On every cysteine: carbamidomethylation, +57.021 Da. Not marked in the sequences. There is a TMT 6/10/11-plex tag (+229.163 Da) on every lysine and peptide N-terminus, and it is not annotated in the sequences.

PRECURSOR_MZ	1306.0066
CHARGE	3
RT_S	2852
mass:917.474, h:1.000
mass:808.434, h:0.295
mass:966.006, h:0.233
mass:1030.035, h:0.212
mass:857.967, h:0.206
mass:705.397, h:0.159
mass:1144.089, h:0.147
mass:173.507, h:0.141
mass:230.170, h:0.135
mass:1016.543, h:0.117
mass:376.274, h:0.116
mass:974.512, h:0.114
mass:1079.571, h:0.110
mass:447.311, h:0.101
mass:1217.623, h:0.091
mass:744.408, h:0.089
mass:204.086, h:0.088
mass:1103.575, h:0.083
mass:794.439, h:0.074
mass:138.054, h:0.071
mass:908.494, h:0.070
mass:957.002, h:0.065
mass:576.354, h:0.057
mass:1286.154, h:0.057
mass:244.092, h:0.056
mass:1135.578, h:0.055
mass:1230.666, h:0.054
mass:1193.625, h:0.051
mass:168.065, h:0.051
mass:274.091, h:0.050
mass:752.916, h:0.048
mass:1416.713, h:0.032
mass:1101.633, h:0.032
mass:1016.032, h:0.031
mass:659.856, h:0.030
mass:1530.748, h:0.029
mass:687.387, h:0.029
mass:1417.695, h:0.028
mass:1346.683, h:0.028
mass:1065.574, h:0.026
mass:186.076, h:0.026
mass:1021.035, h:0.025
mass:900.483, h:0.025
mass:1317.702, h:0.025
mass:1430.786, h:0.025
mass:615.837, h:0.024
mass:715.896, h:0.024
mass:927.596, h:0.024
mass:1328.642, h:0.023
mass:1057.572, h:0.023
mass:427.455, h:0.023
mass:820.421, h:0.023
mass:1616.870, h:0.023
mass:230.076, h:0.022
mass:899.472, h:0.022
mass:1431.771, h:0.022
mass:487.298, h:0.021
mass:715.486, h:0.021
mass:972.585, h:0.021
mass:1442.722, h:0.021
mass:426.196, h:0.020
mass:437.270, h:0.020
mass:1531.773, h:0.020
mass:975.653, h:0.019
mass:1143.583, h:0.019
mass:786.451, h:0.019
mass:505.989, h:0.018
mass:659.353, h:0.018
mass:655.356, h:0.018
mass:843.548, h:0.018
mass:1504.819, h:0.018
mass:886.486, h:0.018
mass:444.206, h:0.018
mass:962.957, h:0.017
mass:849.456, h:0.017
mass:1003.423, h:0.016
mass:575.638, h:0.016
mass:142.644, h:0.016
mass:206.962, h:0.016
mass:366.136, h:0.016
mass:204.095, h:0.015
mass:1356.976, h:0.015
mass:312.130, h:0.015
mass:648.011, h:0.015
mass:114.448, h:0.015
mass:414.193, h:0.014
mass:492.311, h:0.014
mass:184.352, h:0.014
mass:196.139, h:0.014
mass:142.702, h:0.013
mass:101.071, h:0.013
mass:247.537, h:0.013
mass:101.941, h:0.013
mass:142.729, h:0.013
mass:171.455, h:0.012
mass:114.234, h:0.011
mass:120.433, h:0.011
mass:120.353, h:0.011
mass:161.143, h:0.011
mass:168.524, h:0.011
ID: QKQEEESLGQVTDQVEVNAQNSVPDEEAK
Estimated confidence: 0.99
Elemental formula: C156[13C]12H274N41[15N]3O62; Monoisotopic mass: 3914.9954 Da; Mass error: +0.7 ppm; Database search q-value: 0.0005; Protein: Caldesmon (CALD1, Q05682); Protein positions: 52-80; Protein's organism: Homo sapiens; Observed mass: 3914.998 Da
What each peak is: 101.071 = imm Q, 230.170 = tag ion, 244.092 = internal DQ, 376.274 = y(1), 444.206 = internal QVTD, 447.311 = y(2), 576.354 = y(3), 615.837 = b(6)²⁺, 659.353 = b(7)²⁺, 687.387 = y(4)-H2O, 705.397 = y(4), 715.486 = b(2), 715.896 = b(8)²⁺, 744.408 = b(9)²⁺, 808.434 = b(10)²⁺, 820.421 = y(5), 843.548 = b(3), 849.456 = b(11)-NH3²⁺, 857.967 = b(11)²⁺, 899.472 = y(6)-H2O, 908.494 = b(12)²⁺, 917.474 = y(6), 957.002 = b(13)-H2O²⁺, 966.006 = b(13)²⁺, 972.585 = b(4), 1016.543 = y(7), 1021.035 = b(14)-H2O²⁺, 1030.035 = b(14)²⁺, 1079.571 = b(15)²⁺, 1101.633 = b(5), 1103.575 = y(8), 1135.578 = b(16)-NH3²⁺, 1144.089 = b(16)²⁺, 1193.625 = b(17)²⁺, 1217.623 = y(9), 1230.666 = b(6), 1286.154 = b(19)²⁺, 1317.702 = b(7), 1328.642 = y(10)-NH3, 1416.713 = y(11), 1430.786 = b(8), 1530.748 = y(12)

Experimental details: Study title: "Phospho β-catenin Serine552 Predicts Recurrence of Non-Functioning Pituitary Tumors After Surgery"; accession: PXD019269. The sample material stems from Homo sapiens. Experimental condition: material: pituitary tumour tissue; clinical group: non-functioning pituitary tumour; extract: TiO2 phosphopeptide enrichment; tmt channels: non-invasive/non-recurrent (126), invasive (127, 129), recurrent (130); fraction: bRPLC fraction 12. Protease used: trypsin. The measurements used LTQ Orbitrap as the mass spectrometer and HCD for fragmentation.